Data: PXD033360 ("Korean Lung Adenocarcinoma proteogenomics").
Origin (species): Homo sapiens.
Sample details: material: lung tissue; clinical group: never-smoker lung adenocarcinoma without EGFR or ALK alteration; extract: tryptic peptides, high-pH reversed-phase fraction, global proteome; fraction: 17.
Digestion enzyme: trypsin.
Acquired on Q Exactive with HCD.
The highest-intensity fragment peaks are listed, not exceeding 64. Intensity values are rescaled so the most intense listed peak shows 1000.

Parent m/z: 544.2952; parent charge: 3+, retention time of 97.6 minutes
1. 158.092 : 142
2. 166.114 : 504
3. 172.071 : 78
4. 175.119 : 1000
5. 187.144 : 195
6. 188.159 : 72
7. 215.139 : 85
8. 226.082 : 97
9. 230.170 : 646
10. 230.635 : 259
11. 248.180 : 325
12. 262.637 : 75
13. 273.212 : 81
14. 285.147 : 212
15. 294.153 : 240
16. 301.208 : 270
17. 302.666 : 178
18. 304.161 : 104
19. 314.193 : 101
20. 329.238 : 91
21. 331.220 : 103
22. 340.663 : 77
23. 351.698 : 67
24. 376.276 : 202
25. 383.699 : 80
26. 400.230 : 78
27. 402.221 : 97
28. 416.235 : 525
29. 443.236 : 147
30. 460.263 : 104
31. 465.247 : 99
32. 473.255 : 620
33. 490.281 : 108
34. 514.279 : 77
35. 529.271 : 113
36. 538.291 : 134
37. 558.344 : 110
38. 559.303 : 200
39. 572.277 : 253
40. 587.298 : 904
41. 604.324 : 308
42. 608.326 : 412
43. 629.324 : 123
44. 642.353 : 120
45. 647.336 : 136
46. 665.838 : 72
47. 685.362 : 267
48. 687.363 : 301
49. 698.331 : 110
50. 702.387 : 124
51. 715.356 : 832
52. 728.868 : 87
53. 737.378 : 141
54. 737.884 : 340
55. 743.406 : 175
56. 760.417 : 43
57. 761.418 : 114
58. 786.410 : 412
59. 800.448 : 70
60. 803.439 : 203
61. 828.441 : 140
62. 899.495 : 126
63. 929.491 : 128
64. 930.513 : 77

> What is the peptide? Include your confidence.
[TMT6plex]-ADGNQLTLEERR, firm

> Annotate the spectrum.
158.092 y1-NH3, 166.114 y2^2, 172.071 internal GN, 175.119 y1, 187.144 internal LT-CO, 215.139 internal LT, 230.170 tag ion, 230.635 y3^2, 273.212 a1, 301.208 b1, 314.193 y2-NH3, 331.220 y2, 351.698 y5^2, 402.221 y6^2, 416.235 b2, 443.236 y3-NH3, 460.263 y3, 473.255 b3, 514.279 y8-NH3^2, 538.291 precursor-H2O^3, 559.303 a4, 572.277 y4-NH3, 587.298 b4, 608.326 y10^2, 665.838 y11^2, 685.362 y5-NH3, 687.363 a5, 698.331 b5-NH3, 702.387 y5, 715.356 b5, 786.410 y6-NH3, 800.448 a6, 803.439 y6, 828.441 b6, 899.495 y7-NH3, 929.491 b7

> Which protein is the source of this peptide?
CD109 antigen (CD109, Q6YHK3), residues 375 to 386.

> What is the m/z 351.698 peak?
What appears at m/z 351.698 is y5^2, namely the last 5 residues (LEERR), charge 2+.